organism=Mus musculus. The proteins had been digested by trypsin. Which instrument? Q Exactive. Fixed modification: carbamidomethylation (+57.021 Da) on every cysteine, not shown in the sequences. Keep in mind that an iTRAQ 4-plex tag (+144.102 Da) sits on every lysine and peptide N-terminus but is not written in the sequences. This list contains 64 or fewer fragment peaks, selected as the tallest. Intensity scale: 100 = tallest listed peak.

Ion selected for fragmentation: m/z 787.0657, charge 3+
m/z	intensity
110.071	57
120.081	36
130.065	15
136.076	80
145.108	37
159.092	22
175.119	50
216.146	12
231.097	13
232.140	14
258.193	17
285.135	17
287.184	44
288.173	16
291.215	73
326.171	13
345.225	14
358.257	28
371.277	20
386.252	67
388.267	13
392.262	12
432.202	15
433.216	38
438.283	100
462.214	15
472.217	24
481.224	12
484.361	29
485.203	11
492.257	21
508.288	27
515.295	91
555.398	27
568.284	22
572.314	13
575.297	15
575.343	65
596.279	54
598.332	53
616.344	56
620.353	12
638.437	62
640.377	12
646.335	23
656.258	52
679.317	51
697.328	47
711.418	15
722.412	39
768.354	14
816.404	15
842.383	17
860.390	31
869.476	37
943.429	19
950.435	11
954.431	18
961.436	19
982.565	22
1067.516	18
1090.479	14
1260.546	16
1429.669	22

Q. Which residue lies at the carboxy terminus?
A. Residue: lysine (K).

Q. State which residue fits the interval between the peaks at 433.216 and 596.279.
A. The residue matching the gap of 163.063 is tyrosine (Y), residue mass 163.063.

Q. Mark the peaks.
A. [(291.215, "y1 +K"), (438.283, "y2 +F"), (575.343, "y3 +H"), (288.173, "y3^2"), (722.412, "y4 +F"), (869.476, "y5 +F"), (982.565, "y6 +L"), (232.140, "b1 +S"), (433.216, "b4 +SGG"), (596.279, "b5 +Y"), (697.328, "b6 +T"), (860.390, "b7 +Y"), (961.436, "b8 +T"), (1090.479, "b9 +E"), (679.317, "b6-18"), (842.383, "b7-18"), (943.429, "b8-18"), (1260.546, "b11-18"), (568.284, "a5"), (231.097, "int. TE"), (285.135, "int. FH"), (432.202, "int. FFH"), (485.203, "int. GYTY"), (110.071, "Imm-H"), (120.081, "Imm-F"), (136.076, "Imm-Y"), (145.108, "tag ion")]

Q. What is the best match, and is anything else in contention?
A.
1. SSGGYTYTETSVLFFHFK: 99%

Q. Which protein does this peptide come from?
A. L-lactate dehydrogenase (Ldha, A0A1B0GSX0), residues 4 to 21.

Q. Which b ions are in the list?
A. b1, b4, b5, b6, b7, b8 and b9.

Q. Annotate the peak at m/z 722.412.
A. What appears at m/z 722.412 is y4, namely the last 4 residues (FHFK), charge 1+.

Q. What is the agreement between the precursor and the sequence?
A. The m/z calculates to 787.0665, so the error is -1.0 ppm.